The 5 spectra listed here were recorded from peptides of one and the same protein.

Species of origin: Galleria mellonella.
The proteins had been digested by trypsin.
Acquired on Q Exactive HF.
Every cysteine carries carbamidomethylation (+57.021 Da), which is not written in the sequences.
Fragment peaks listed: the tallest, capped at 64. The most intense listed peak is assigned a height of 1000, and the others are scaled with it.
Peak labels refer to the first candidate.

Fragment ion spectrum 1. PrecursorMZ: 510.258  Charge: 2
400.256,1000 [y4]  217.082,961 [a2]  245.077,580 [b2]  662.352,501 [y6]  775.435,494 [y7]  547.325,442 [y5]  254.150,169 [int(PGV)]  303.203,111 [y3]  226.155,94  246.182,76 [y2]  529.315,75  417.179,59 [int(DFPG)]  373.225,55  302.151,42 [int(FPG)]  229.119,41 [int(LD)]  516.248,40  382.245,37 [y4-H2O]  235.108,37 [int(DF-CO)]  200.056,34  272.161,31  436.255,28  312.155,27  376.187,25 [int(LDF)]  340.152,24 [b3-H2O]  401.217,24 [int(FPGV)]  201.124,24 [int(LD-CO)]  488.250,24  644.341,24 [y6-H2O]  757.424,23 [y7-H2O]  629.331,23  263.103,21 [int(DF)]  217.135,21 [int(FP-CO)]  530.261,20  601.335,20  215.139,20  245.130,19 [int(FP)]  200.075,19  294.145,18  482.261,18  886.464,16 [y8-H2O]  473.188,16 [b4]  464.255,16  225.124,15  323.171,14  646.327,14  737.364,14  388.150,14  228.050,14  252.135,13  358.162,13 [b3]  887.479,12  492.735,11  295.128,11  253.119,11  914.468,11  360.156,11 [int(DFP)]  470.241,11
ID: DELDFPGVK
Confidence in the match: very strong
Alternative assignments: nothing close

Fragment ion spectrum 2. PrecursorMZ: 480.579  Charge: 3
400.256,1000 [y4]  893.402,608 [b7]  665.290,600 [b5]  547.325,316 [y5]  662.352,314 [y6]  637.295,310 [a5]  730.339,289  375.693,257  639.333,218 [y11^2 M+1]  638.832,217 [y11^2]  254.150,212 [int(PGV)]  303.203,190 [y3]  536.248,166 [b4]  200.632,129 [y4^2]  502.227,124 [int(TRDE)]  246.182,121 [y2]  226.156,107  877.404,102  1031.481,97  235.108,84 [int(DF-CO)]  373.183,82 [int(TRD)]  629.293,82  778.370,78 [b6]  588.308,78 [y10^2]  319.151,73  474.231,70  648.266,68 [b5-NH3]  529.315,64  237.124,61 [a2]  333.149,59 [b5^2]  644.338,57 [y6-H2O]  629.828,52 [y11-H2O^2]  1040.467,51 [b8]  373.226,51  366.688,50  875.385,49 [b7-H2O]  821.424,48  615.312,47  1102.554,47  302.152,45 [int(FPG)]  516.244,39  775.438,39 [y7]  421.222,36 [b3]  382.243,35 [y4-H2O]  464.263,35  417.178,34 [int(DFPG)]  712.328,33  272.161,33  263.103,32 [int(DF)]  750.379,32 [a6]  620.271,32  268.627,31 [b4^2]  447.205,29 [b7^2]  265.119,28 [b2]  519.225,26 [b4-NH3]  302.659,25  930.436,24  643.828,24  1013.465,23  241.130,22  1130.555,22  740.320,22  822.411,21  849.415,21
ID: YTRDELDFPGVK
Confidence in the match: very strong
Alternative assignments: nothing close

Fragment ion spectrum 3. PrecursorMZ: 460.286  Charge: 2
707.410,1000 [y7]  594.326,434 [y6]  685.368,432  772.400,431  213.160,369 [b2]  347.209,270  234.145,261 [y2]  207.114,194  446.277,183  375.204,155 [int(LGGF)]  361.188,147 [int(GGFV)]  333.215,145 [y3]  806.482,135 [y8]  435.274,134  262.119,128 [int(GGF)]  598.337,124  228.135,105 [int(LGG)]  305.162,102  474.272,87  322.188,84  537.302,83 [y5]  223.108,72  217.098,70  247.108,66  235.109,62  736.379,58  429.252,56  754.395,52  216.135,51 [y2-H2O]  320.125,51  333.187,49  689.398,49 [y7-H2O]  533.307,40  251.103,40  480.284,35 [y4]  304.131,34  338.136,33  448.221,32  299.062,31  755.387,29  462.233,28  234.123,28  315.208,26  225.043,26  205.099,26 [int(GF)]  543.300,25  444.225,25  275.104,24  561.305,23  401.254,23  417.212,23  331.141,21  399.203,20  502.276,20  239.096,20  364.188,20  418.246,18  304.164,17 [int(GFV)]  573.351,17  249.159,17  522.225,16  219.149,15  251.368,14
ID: IVLGGFVSK
Confidence in the match: very strong
Alternative assignments: nothing close

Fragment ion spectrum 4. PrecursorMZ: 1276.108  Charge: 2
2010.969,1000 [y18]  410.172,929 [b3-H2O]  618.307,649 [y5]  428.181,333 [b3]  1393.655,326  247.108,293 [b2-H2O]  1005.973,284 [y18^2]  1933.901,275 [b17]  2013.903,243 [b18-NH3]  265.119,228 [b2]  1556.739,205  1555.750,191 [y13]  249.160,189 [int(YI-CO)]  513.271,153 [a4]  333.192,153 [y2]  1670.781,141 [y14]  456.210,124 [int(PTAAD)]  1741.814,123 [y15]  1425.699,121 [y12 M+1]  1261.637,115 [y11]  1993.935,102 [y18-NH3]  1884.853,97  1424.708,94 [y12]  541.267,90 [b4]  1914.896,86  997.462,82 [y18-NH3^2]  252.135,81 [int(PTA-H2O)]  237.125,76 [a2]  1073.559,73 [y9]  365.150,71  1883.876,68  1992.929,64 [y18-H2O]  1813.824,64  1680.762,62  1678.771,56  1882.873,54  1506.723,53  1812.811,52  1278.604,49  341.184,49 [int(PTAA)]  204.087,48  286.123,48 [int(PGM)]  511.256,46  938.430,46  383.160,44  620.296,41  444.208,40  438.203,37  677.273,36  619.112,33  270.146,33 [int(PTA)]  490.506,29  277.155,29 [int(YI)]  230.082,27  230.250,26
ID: YTYIPTAADMYSTALRDPGMWK
Confidence in the match: very strong
Alternative assignments: nothing close

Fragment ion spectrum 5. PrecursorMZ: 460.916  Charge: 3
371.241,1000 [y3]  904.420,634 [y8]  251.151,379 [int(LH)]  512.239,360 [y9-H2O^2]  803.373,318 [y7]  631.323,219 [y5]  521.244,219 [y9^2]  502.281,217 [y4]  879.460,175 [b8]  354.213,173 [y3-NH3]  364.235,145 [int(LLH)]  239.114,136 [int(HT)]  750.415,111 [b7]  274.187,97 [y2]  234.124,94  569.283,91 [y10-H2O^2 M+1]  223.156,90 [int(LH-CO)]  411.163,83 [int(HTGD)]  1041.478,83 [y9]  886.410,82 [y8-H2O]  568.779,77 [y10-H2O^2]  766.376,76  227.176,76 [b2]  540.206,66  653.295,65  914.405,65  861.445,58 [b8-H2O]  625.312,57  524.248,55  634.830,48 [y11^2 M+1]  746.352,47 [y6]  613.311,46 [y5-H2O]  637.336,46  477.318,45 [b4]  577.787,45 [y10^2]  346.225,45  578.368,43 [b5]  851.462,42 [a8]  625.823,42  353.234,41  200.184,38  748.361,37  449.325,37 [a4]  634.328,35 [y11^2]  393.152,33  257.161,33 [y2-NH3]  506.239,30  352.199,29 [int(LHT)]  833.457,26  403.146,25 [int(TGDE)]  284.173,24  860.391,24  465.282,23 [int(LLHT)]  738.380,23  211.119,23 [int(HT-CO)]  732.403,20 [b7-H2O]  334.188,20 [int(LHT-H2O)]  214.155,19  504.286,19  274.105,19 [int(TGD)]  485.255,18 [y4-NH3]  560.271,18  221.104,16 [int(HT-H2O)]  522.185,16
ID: ILLHTGDEMPVR
Confidence in the match: very strong
Alternative assignments: nothing close

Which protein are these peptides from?
Basic juvenile hormone-suppressible protein 1 (LOC113509921, A0A6J1WF64).

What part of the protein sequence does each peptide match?
ILLHTGDEMPVR (312-323), IVLGGFVSK (379-387), YTYIPTAADMYSTALRDPGMWK (415-436), YTRDELDFPGVK (455-466), DELDFPGVK (458-466).

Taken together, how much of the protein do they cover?
That is 55 of 752 residues, so 7%.